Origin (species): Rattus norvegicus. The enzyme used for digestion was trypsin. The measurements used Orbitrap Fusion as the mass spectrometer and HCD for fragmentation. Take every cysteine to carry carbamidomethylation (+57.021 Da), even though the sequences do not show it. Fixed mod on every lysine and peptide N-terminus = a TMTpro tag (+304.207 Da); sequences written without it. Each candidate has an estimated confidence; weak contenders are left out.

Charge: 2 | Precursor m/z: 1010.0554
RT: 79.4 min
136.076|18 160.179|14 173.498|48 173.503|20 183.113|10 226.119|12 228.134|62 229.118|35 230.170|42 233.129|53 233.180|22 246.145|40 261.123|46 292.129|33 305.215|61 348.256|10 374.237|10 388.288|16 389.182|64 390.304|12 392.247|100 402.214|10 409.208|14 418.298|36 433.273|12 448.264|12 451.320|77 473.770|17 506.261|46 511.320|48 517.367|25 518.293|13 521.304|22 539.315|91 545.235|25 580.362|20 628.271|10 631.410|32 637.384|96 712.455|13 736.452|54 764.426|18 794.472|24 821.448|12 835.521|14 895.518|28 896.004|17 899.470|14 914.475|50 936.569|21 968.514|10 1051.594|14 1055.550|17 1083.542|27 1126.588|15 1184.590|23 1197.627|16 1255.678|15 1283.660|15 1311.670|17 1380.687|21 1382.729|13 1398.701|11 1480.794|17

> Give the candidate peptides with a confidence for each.
SFPQGFDTVVGEK [high, 99%]

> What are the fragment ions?
392.247 b1; 637.384 y3; 539.315 b2; 451.320 y1; 305.215 cleaved tag; 736.452 y4; 511.320 a2; 1083.542 b7; 545.235 PQGFD internal; 1184.590 b8; 521.304 b2-H2O; 936.569 y6; 580.362 y2; 764.426 b4; 1480.794 y11; 1055.550 a7; 1283.660 b9; 1255.678 y9; 1051.594 y7; 835.521 y5; 1382.729 b10; 821.448 b5; 968.514 b6

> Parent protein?
ATP-binding cassette sub-family B member 10, mitochondrial (Abcb10, Q5FVL8), residues 583 to 595.

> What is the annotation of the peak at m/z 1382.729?
The identity of the m/z 1382.729 peak is b10: the first 10 residues (SFPQGFDTVV), charge 1+.

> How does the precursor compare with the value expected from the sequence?
A theoretical m/z of 1010.0558 puts the error at -0.4 ppm.

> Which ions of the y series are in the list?
y1, y2, y3, y4, y5, y6, y7, y9 and y11.